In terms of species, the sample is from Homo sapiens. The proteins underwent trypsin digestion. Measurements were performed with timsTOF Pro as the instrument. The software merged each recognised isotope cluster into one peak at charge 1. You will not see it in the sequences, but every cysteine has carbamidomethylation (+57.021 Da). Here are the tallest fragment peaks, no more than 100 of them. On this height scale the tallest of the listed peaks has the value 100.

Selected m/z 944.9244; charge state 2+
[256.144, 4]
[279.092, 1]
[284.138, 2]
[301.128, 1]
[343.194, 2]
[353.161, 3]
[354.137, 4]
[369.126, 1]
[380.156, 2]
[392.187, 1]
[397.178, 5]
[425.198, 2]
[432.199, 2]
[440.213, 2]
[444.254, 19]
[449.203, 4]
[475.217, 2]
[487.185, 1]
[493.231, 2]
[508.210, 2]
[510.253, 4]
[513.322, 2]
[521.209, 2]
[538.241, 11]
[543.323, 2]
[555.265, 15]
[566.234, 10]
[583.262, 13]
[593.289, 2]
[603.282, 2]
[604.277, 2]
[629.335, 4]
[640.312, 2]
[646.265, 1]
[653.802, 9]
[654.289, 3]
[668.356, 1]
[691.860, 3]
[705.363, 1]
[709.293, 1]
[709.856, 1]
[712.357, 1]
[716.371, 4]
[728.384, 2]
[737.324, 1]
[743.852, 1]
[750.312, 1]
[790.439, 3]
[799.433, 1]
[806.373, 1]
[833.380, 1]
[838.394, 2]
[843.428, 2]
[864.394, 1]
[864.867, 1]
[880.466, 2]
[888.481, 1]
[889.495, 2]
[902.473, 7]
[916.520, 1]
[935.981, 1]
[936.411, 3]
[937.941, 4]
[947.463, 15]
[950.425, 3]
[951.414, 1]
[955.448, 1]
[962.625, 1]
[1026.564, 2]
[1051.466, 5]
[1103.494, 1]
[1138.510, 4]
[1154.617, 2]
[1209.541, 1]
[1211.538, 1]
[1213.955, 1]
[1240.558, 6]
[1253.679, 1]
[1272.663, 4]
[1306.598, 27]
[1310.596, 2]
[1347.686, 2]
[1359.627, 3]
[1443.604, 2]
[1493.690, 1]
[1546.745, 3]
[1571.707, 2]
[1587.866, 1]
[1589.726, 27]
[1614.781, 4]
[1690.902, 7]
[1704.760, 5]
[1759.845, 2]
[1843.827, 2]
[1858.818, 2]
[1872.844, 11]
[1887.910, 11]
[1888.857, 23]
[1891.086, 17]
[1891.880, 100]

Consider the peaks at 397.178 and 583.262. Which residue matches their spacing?
The peaks are 186.084 apart, matching tryptophan (W) with residue mass 186.079.

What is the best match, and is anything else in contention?
ANNPWPASTSCCVPTAR
How sure: confident
Close rivals: none found

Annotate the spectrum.
380.156 = b4-NH3+; 397.178 = b4+; 444.254 = y4+; 543.323 = y5+; 566.234 = b5-NH3+; 583.262 = b5+; 640.312 = int. PWPAST; 653.802 = y12++; 838.394 = b8+; 936.411 = precursor-NH3++; 950.425 = y8+; 1051.466 = y9+; 1138.510 = y10+; 1209.541 = y11+; 1306.598 = y12+; 1571.707 = y14-H2O+; 1589.726 = y14+; 1888.857 = precursor+

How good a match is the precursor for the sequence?
The theoretical m/z is 944.9251, which gives an error of -0.7 ppm.

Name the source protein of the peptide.
Inhibin beta E chain (INHBE, P58166), residues 304 to 320.